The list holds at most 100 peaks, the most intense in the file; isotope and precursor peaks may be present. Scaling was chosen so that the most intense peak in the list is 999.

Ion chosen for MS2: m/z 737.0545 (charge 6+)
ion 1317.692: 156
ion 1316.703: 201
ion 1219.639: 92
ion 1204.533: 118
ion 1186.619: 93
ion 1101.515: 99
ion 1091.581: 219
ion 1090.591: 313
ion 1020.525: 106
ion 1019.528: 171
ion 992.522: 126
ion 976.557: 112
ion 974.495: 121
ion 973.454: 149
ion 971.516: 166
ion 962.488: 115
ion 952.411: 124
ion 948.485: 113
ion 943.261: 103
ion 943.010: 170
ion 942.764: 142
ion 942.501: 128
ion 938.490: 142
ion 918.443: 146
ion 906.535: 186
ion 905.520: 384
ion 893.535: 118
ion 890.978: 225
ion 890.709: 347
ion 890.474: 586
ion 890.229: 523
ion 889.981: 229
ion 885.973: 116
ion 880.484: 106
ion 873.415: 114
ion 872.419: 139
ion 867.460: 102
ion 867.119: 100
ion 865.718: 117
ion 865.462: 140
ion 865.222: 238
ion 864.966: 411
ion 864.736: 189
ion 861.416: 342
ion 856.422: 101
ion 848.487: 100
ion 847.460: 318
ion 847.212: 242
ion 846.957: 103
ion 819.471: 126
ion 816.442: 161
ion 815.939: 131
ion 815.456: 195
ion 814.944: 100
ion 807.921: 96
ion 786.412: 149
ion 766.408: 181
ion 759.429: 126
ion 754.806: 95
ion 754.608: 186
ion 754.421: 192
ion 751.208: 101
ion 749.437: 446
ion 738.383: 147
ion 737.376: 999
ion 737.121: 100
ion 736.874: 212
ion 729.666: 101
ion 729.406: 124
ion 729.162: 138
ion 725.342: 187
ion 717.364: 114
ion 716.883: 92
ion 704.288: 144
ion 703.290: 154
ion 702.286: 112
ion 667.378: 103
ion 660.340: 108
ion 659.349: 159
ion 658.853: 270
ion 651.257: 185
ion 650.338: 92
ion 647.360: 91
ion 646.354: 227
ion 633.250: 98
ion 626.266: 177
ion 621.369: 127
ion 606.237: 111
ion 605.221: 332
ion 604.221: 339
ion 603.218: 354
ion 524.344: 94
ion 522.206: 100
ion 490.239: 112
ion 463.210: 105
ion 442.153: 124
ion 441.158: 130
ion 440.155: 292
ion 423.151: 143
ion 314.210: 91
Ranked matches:
1. SGYDLDPLTAEEVDARVDKLTELQKVVLTQAGTERPFQGK, 0.90
Mods: none; Share of listed intensity explained: 9%; Bond coverage: 9 of 39; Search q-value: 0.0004; From protein: Peptide-methionine (R)-S-oxide reductase (Esi_0075_0020, D7G6H6); Protein's organism: Ectocarpus siliculosus; Neutral mass: 4416.283 Da; Order not shown by the fragments: S1-D4, L5-D6, P7-E22, L23-K25, T29-A31, T33-K40
Peak identities:
  962.488 y8
  1019.528 y9
  660.340 y12^2
  716.883 y13^2
  766.408 y14^2
  815.939 y15^2
  667.378 y18^3
  423.151 b4
  651.257 b6
  633.250 b6-18
  816.442 y15^2+i
  1020.525 y9+i
Probably co-isolated: LLSPILGAQPENAGVQTFVVR [z=3] - b5 524.344, y5 621.369, b9 893.535, y8 905.520, y9 976.557, y10 1090.591, y11 1219.639

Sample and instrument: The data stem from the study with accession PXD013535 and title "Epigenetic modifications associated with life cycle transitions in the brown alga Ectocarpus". The sample derives from Ectocarpus siliculosus. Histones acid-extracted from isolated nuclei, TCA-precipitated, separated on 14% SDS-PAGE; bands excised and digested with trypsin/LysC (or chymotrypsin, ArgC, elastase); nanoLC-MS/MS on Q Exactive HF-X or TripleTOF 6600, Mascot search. Conditions of this sample: strain: Ec32; material: histones from isolated nuclei; extract: acid-extracted histones, SDS-PAGE gel band, protease digest. The proteins underwent trypsin digestion. Note that the data were acquired on Q Exactive HF-X with HCD fragmentation.